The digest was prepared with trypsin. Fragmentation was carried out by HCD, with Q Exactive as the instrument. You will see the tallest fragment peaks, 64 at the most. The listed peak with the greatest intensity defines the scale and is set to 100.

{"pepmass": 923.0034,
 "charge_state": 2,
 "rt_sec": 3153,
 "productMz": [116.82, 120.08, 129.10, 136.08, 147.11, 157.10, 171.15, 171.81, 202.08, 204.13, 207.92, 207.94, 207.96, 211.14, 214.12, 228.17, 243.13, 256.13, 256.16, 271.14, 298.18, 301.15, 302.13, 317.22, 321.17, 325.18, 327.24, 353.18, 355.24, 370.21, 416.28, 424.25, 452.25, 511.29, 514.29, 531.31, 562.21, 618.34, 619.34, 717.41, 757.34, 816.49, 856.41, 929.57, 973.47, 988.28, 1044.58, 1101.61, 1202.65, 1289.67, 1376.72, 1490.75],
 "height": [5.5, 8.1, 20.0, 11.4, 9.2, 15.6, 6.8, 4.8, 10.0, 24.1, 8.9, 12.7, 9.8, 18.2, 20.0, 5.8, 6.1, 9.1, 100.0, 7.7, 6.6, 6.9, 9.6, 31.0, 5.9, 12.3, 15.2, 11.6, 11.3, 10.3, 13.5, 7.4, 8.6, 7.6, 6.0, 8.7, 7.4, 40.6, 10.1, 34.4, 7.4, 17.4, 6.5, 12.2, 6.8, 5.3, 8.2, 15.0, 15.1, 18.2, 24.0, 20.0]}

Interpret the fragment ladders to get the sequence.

The precursor appears at m/z 923.0034 with charge 2+; its neutral mass is 1843.992 Da.

For the y series, read from the C-terminus and start from water plus a proton (19.018):
y1 147.11: +128.09 = K
y2 204.13: +57.02 = G
y3 317.22: +113.09 = L/I
y4 416.28: +99.06 = V
y5 531.31: +115.03 = D
y6 618.34: +87.03 = S
y7 717.41: +99.07 = V
y8 816.49: +99.08 = V
y9 929.57: +113.08 = L/I
y10 1044.58: +115.01 = D
y11 1101.61: +57.03 = G
y12 1202.65: +101.04 = T
y13 1289.67: +87.02 = S
y14 1376.72: +87.05 = S
y15 1490.75: +114.03 = N
Beyond the last y ion, up to the whole peptide (MH+): 354.25 = a gap (residues unknown)

b series, reading in from the N-terminus, initial value a proton (1.007):
b 157.10: +156.09 = a gap (could be R, or G + V, in either order)
b 256.16: +99.06 = V
b 355.24: +99.08 = V

Putting the steps together: (156.09 Da)VVNSSTGDLVVSDVLGK. This is not a full sequence. Each L may be isoleucine.

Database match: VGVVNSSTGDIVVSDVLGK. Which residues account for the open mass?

156.09: VG, 156.090 by calculation
Calculated mass 1843.989 Da; observed 1843.992 Da.

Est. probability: 99%
Ions assigned: {"256.16": "b3", "618.34": "y6", "717.41": "y7", "317.22": "y3", "204.13": "y2", "1376.72": "y14", "129.10": "a2", "1490.75": "y15", "214.12": "internal-VN", "1289.67": "y13", "816.49": "y8", "157.10": "b2", "327.24": "a4", "1202.65": "y12", "1101.61": "y11", "416.28": "y4", "929.57": "y9", "355.24": "b4", "370.21": "internal-GVVN", "202.08": "internal-NS", "302.13": "internal-VSD", "147.11": "y1", "531.31": "y5", "452.25": "b5-NH3", "1044.58": "y10", "301.15": "internal-VNS", "514.29": "y5-NH3", "228.17": "a3"}